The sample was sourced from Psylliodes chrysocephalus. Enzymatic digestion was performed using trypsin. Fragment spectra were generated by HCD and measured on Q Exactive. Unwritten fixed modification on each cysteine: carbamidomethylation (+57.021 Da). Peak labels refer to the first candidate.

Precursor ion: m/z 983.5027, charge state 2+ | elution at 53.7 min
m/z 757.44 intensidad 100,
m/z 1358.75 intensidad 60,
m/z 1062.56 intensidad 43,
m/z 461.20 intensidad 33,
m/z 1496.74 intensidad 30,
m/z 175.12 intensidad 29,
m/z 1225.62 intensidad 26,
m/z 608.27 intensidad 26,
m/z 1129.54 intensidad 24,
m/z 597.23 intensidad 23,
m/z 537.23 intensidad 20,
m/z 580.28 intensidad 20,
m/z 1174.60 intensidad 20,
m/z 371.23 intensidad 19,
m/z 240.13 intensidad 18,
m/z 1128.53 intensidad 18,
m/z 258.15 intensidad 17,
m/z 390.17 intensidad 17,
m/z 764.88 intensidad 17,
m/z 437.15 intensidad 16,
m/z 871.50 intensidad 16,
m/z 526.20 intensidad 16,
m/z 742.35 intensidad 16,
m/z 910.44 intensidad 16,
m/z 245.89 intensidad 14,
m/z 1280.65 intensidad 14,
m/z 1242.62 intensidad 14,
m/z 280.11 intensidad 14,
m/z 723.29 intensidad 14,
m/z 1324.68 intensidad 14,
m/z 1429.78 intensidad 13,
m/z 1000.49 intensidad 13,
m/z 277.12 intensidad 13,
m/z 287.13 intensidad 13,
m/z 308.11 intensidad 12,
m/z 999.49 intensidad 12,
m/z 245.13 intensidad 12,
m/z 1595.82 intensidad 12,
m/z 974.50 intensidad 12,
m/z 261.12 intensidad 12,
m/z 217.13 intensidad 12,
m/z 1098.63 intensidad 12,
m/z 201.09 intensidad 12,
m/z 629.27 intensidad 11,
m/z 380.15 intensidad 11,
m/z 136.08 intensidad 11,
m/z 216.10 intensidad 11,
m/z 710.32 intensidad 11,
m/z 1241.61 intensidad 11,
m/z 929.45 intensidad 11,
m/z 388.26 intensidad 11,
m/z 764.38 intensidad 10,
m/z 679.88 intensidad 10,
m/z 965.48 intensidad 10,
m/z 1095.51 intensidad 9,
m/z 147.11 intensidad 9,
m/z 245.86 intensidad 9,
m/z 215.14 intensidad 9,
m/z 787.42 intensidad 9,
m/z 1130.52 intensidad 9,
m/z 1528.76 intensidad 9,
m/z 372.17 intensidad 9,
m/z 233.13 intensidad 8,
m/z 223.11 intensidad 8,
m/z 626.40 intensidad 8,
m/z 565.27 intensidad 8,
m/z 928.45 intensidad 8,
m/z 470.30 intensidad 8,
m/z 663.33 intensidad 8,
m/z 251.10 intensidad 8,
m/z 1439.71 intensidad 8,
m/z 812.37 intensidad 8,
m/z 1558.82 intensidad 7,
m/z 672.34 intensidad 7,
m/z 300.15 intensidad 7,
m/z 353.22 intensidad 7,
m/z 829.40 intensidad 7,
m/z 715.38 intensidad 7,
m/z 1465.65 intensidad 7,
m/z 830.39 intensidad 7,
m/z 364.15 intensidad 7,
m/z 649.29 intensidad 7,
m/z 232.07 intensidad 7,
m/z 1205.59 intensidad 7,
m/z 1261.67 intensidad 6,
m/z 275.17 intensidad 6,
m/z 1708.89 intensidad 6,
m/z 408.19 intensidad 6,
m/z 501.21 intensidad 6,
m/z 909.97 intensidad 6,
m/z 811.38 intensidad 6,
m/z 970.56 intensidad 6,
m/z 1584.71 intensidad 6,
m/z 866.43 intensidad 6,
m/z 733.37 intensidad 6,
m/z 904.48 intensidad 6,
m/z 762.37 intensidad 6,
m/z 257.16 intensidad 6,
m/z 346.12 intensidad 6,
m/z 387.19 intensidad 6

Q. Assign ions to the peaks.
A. y1 +K = 147.11, y2 +Q = 275.17, y3 +L = 388.26, y8 = 871.50, y9 +V = 970.56, y11 +GA = 1098.63, y13 +PY = 1358.75, y13^2+ = 679.88, y14 +A = 1429.78, y15 +E = 1558.82, y17^2+ +PY = 909.97, b2 +FP = 245.13, b3 +Y = 408.19, b4 +E = 537.23, b5 +A = 608.27, b10 = 1095.51, y2-H2O = 257.16, y2-NH3 = 258.15, y3-NH3 = 371.23, a2 = 217.13, a5 = 580.28, parent-H2O^2+ = 974.50, int. YEA = 364.15, int. PYE = 390.17, int. PYEA = 461.20, immonium Y = 136.08

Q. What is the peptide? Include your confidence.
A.
#1 FPYEAPYGAVGGQQILQK | 0.99

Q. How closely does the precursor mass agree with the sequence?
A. The calculated m/z equals 983.5071; accordingly, the error equals -4.5 ppm.

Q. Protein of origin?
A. GB1/RHD3-type G domain-containing protein (PSYICH_LOCUS4033, A0A9P0CLQ6), residues 222 to 239.